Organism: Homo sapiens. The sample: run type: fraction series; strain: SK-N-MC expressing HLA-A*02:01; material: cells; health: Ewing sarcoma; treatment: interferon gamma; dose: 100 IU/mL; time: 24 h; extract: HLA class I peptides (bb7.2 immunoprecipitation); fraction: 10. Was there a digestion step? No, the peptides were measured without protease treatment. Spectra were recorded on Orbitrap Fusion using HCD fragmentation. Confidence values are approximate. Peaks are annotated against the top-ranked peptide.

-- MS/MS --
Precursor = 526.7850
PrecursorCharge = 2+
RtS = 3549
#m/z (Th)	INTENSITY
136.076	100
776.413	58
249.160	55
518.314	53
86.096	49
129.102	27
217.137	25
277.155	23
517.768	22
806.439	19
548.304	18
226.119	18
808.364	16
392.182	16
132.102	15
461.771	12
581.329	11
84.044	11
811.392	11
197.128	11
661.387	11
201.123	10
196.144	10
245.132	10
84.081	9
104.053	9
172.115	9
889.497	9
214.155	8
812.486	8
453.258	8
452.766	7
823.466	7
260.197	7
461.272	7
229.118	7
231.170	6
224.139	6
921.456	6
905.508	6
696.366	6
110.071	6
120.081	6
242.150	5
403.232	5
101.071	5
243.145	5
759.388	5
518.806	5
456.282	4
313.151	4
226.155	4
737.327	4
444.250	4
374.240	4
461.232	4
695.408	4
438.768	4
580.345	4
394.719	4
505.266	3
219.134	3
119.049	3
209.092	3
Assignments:
132.102 → y1
260.197 → y2
374.240 → y3
461.272 → y4
548.304 → y5
661.387 → y6
776.413 → y7
889.497 → y8
277.155 → b2
392.182 → b3
505.266 → b4
461.232 → b8^2
444.250 → y4-NH3
759.388 → y7-NH3
249.160 → a2
201.123 → internal-LS
229.118 → internal-LD
243.145 → internal-NK
84.081 → immonium K-NH3
86.096 → immonium L/I
136.076 → immonium Y
Proposed sequence: YLDLSSNKL
Chance of being right: 0.60
Other contenders: YLDLSSNKI (prob. 0.40)
Leucine and isoleucine cannot be told apart here.
Apparently also in the isolation window: QLLKDPQVL [z=2] - y2 231.170, b2 242.150, y4 456.282, b6 695.408, y7 812.486, b7 823.466